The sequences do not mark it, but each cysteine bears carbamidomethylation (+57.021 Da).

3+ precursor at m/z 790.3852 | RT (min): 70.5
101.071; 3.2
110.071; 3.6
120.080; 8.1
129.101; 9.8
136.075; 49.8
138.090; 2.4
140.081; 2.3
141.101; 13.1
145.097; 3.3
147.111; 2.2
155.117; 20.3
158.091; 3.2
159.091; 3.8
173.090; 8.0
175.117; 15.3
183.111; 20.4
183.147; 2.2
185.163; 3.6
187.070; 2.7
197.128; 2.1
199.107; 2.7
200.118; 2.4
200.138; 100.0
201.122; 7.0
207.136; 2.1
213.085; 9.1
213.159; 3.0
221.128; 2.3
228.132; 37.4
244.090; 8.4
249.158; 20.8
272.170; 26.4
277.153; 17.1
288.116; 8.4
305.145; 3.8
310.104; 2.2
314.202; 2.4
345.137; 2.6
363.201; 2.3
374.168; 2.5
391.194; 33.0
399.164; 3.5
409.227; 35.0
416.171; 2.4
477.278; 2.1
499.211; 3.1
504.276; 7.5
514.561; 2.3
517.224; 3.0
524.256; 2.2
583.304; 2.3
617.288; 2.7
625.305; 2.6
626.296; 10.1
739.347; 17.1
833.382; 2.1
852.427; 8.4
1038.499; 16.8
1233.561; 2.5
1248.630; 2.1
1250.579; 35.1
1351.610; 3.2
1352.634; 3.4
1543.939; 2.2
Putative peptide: NIYLVTADQTPDWLNTDHPR (confidence 99%)
Elemental formula: C105H157N29O34
Calculated monoisotopic mass: 2368.1448 Da
Intensity explained: 84%
Protein match: Exopolysaccharide phosphotransferase SCO2594 (SCO2594, Q9L1I2)
Residues: 348-367
Protein's organism: Streptomyces coelicolor
Measured neutral mass: 2368.134 Da
Identified fragments: 200.138: a(2), 136.075: immonium Y, 228.132: b(2), 1250.579: y(10), 409.227: y(3), 391.194: b(3), 272.170: y(2), 249.158: internal-IY-CO, 183.111: internal-VT-H2O, 739.347: y(6), 277.153: internal-IY, 1038.499: y(8), 175.117: y(1), 213.085: internal-PD, 244.090: internal-DQ, 288.116: internal-TAD, 852.427: y(7), 173.090: internal-TA, 504.276: b(4), 201.122: internal-VT, 159.091: immonium W, 185.163: internal-LV-CO, 110.071: immonium H, 399.164: internal-PDW, 145.097: internal-TA-CO, 158.091: y(1)-NH3, 1351.610: y(11), 101.071: immonium Q, 213.159: internal-LV, 187.070: internal-AD, 617.288: y(10)-NH3^2, 199.107: internal-TP, 345.137: internal-DQT, 625.305: y(5), 1233.561: y(10)-NH3, 374.168: b(3)-NH3, 416.171: internal-TADQ, 314.202: internal-LVT, 363.201: a(3), 524.256: y(4), 833.382: y(14)^2

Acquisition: Sampled organism(s): Streptomyces coelicolor A3(2). The sample: strain: A3(2); material: 70S ribosome fraction; genotype: wild type; treatment: untreated. The sample was digested using trypsin. Setup: Q Exactive, HCD.